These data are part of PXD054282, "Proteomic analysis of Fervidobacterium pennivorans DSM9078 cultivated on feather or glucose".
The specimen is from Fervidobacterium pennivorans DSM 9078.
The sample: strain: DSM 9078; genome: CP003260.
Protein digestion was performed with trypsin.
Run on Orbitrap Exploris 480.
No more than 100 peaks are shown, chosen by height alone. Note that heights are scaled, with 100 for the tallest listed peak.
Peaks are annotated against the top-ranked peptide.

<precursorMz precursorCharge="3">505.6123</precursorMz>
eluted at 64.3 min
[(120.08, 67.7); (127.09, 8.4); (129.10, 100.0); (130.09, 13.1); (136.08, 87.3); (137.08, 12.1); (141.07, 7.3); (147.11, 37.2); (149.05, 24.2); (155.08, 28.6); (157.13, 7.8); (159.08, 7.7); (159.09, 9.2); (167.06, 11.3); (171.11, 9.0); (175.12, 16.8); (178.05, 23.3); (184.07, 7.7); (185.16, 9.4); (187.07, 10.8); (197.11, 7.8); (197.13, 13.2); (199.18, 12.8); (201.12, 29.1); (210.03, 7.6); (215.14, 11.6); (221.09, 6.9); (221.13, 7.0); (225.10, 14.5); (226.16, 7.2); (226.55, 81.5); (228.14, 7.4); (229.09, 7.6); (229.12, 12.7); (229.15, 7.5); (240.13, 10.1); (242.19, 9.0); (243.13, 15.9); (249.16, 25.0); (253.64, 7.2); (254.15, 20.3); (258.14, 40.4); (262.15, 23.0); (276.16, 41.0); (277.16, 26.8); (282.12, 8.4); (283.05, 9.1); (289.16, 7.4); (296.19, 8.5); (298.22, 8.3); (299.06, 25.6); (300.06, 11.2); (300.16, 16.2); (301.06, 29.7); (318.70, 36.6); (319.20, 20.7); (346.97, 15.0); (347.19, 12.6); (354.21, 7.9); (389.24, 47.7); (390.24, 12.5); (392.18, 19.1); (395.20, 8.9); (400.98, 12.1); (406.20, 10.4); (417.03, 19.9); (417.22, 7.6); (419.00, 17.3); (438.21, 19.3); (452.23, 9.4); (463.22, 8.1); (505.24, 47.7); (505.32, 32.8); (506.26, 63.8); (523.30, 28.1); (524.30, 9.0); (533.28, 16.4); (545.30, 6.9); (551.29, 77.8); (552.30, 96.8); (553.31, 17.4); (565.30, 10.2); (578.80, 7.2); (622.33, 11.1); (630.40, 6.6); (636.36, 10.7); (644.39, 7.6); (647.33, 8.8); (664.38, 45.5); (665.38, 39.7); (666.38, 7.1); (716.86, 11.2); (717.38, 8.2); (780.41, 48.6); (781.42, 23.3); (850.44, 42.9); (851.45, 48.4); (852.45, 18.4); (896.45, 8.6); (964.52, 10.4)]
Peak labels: 147.11 y1 +K, 276.16 y2 +E, 389.24 y3 +L, 552.30 y4 +Y, 780.41 y6 +DI, 851.45 y7 +A, 438.21 b5, 551.29 b6 +L, 664.38 b7 +I, 850.44 b9 +AD, 130.09 y1-NH3, 258.14 y2-H2O, 417.22 y7-H2O 2+, 533.28 b6-H2O, 129.10 a2, 523.30 a6, 159.08 int AD-CO, 171.11 int GL, 187.07 int AD, 201.12 int DI-CO, 215.14 int LE-CO, 225.10 int SH, 229.12 int DI, 243.13 int LE, 249.16 int IY-CO, 277.16 int IY, 282.12 int SHG, 300.16 int IAD, 390.24 int IYL, 392.18 int DIY, 395.20 int SHGL, 406.20 int YLE, 463.22 int ADIY, 136.08 immonium Y, 137.08 immonium Y 13C, 524.30 a6 13C, 553.31 y4 13C, 665.38 b7 13C, 666.38 b7 13C2, 781.42 y6 13C, 852.45 y7 13C
Best match: GVSHGLIADIYLEK
P(correct): 99%
Formula: C69H111N17O21
Share of listed intensity explained: 55%
Bonds covered: 9 of 13
Measured neutral mass: 1513.815 Da